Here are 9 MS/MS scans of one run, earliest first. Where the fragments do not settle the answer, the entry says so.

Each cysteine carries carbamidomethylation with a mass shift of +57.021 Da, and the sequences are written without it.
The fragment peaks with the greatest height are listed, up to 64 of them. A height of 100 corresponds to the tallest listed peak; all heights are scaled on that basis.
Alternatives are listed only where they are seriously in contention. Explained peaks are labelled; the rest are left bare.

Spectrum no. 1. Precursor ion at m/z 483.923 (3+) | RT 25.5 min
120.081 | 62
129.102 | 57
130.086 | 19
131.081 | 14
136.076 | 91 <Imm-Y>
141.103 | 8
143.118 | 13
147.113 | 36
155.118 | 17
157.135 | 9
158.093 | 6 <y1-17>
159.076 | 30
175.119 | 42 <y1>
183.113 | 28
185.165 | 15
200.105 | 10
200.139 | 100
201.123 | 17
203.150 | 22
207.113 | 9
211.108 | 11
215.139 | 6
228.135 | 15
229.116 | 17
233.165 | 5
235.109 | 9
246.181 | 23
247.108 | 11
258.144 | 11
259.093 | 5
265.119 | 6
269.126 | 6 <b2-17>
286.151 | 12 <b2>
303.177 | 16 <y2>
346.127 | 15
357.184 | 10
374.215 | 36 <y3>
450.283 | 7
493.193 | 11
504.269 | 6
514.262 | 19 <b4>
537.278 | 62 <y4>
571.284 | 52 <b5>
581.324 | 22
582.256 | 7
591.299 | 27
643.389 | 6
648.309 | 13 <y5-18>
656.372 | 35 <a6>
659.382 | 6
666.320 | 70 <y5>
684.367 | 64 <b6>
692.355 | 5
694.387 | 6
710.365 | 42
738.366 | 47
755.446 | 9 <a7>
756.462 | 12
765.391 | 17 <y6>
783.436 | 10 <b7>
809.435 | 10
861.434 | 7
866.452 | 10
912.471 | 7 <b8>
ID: RELDGLVEYAQR with an M+1 precursor
Confidence: 99%
Next best: none in contention
Monoisotopic mass: 1447.7419 Da
Observed mass: 1448.747 Da (M+1 peak)

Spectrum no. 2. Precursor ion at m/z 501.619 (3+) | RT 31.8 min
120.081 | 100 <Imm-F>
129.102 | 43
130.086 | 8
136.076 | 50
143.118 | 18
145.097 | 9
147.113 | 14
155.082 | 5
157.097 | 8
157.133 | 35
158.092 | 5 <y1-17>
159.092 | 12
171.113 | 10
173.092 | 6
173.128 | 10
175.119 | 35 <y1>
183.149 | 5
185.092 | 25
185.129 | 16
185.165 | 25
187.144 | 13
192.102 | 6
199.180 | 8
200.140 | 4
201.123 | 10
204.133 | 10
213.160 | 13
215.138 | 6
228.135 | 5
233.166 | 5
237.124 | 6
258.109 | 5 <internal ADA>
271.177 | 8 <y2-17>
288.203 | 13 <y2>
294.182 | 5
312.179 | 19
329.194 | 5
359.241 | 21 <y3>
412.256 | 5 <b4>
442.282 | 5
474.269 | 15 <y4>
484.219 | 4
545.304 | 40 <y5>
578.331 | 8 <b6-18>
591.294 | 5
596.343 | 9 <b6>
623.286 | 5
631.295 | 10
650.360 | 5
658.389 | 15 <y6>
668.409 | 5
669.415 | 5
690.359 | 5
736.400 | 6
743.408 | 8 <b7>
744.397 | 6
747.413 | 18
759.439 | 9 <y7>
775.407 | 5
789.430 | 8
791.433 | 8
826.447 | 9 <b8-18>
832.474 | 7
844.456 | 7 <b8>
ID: KVSPPSFTIADAIR with an M+1 precursor
Confidence: 99%
Next best: none in contention
Monoisotopic mass: 1500.8300 Da
Observed mass: 1501.835 Da (M+1 peak)

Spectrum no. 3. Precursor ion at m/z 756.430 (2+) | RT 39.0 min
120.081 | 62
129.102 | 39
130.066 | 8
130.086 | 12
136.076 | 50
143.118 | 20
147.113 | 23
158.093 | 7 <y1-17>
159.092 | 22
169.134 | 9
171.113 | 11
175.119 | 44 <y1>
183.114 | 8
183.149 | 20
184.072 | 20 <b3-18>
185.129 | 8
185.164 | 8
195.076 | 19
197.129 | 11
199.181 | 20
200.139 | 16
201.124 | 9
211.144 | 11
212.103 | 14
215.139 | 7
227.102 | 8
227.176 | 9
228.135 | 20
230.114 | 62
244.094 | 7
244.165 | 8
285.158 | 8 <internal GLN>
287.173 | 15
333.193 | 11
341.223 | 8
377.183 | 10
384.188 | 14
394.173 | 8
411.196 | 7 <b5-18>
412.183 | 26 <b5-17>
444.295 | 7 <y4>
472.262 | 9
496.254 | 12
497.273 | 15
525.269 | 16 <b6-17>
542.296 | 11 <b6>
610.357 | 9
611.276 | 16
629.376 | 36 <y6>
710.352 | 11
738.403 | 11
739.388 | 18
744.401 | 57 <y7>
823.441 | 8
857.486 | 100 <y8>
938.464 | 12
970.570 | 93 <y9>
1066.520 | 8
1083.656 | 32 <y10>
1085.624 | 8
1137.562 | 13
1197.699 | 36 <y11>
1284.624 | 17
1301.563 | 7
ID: GSGLNLLIN(+0.98)NAGIVR
Confidence: 98%
Next best: none in contention
Monoisotopic mass: 1510.8467 Da
Observed mass: 1510.845 Da

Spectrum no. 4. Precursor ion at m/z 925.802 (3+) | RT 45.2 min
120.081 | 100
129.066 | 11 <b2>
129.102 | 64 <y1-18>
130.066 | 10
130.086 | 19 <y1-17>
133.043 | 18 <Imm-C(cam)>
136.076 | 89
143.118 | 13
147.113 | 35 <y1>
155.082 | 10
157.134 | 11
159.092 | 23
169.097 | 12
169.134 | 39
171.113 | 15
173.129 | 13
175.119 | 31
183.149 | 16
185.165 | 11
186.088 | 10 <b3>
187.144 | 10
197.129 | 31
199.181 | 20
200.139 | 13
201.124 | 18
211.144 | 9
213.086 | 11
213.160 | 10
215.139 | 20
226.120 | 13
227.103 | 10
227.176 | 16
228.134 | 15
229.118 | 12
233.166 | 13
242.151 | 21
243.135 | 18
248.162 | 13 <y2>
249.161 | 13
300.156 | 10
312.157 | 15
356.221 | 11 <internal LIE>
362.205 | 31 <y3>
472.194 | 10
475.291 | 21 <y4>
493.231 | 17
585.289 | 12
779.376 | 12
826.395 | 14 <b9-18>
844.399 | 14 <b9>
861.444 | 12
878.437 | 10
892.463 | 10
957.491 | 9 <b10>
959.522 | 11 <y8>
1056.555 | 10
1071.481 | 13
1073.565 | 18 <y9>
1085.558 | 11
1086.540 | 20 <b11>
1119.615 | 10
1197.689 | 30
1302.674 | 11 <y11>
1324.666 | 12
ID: GAGTDESLLIEILCTQNNQEIINTK with an M+1 precursor
Confidence: 99%
Next best: none in contention
Monoisotopic mass: 2773.3804 Da
Observed mass: 2774.384 Da (M+1 peak)

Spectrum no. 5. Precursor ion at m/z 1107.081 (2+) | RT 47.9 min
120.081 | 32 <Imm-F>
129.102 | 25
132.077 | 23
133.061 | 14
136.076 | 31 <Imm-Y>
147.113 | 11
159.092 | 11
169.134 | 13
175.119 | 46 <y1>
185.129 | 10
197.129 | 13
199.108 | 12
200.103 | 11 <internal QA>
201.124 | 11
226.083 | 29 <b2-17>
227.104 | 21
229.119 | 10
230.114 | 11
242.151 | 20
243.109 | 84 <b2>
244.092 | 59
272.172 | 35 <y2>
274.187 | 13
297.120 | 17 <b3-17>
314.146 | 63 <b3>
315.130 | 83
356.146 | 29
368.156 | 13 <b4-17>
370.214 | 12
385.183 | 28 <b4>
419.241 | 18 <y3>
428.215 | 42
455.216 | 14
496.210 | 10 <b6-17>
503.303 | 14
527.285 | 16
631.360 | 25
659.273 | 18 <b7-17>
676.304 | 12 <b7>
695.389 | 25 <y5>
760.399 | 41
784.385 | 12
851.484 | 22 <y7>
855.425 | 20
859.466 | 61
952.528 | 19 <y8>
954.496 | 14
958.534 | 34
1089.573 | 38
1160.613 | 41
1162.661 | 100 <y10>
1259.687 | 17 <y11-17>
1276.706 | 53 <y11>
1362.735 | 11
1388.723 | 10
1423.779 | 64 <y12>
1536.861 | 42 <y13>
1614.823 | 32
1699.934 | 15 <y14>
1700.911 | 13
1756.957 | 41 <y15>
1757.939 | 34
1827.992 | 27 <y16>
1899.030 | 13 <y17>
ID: NQAAAGYLFNPLTGVYLFPR with an M+1 precursor
Confidence: 99%
Next best: none in contention
Monoisotopic mass: 2211.1477 Da
Observed mass: 2212.147 Da (M+1 peak)

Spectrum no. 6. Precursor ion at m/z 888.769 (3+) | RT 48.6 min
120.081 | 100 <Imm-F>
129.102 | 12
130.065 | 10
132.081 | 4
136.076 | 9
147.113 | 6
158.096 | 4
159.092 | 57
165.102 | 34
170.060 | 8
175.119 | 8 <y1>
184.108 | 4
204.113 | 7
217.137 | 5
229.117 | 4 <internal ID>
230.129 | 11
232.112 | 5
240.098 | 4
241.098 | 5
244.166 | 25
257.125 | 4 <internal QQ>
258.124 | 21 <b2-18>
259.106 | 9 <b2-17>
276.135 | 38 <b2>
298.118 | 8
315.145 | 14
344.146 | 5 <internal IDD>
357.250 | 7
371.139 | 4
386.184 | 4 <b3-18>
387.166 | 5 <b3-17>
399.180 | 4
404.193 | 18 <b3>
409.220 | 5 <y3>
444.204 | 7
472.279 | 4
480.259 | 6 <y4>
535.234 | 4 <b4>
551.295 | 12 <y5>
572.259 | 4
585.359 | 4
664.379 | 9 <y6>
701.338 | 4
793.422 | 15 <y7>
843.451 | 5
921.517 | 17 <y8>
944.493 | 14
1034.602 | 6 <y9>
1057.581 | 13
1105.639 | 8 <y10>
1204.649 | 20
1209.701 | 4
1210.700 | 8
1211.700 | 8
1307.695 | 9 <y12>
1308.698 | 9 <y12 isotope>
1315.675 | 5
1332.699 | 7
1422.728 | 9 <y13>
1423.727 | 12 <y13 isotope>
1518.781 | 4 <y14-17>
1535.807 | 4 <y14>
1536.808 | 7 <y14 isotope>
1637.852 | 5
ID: FQQMIDDFTLDSDAIKEIAASFR with an M+3 precursor
Confidence: 99%
Next best: none in contention
Monoisotopic mass: 2660.2792 Da
Observed mass: 2663.285 Da (M+3 peak)

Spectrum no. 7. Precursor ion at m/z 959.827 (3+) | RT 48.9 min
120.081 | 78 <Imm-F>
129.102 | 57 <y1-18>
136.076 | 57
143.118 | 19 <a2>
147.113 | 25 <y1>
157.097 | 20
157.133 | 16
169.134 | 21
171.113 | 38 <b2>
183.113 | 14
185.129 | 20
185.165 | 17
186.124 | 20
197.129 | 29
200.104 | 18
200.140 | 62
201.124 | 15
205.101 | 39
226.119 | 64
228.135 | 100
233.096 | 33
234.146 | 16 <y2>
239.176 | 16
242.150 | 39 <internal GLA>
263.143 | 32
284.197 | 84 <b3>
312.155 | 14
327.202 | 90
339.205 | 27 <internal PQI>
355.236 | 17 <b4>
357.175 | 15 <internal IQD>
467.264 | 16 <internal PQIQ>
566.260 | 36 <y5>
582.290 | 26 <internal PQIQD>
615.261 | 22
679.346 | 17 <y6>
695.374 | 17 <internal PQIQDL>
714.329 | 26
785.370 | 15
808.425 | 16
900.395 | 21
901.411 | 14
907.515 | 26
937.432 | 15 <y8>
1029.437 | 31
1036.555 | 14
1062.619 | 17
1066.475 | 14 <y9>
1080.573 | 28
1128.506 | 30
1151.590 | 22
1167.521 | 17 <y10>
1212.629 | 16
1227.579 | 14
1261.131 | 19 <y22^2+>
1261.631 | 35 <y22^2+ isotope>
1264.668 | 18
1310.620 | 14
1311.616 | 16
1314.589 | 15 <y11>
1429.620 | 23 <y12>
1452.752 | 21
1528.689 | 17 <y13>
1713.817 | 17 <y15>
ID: LGLAPQIQDLLGKVDFTEEEISNMSK with an M+2 precursor
Confidence: 45%
Next best: LGLAPQ(+0.98)IQDLLGKVDFTEEEISNMSK with an M+1 precursor (prob. 25%); LGLAPQIQ(+0.98)DLLGKVDFTEEEISNMSK with an M+1 precursor (prob. 25%)
A deamidated peptide is hard to tell from a heavier isotope of the unmodified one.
Observed mass: 2876.459 Da (M+2 peak)

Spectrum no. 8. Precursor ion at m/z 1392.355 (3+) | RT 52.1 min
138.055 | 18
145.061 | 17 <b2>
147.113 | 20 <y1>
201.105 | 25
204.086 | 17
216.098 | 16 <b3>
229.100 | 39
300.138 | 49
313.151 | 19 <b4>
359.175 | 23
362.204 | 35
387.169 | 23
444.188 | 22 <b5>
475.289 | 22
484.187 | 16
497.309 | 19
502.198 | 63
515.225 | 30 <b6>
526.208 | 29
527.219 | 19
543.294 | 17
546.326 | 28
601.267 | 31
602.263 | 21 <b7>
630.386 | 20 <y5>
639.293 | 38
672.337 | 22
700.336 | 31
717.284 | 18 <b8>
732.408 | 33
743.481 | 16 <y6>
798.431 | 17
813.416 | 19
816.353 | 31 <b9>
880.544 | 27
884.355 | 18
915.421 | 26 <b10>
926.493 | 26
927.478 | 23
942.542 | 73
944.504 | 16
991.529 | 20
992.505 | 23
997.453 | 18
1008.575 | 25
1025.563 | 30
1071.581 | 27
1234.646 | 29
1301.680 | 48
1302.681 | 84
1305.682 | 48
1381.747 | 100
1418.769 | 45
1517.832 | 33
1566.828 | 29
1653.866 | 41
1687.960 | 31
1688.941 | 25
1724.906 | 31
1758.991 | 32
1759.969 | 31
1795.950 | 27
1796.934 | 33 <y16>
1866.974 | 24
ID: SGAPMASDVVLNMIALEYDDTLAAASGQPFEEHLQEIIK with an M+1 precursor
Confidence: 85%
Next best: none in contention
Monoisotopic mass: 4173.0286 Da
Observed mass: 4174.043 Da (M+1 peak)

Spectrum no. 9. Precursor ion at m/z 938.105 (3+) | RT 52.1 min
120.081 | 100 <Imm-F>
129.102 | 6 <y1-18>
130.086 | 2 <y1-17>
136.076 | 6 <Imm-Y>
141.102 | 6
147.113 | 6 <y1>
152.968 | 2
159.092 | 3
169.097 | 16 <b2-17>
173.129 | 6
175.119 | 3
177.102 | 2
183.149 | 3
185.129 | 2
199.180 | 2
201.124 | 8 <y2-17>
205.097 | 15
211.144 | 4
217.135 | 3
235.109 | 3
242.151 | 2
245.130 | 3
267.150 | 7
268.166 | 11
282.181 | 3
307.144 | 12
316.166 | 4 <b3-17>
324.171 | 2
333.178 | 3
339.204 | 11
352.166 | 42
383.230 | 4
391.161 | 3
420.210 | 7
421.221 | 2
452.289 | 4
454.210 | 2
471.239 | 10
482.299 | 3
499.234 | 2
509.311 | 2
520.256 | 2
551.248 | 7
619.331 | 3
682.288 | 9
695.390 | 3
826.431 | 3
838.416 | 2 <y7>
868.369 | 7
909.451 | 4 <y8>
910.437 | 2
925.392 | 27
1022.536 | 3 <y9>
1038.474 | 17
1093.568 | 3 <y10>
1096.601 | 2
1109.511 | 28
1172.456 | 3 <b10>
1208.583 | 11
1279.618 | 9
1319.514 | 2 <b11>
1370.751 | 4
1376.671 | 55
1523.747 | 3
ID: KGFYEAMDDDFNTALAIANMFDLAK with an M+1 precursor
Confidence: 90%
Next best: none in contention
Monoisotopic mass: 2810.2932 Da
Observed mass: 2811.293 Da (M+1 peak)

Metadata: The peptides result from digestion with trypsin. The spectra come from Q Exactive HF, and fragmentation was by HCD.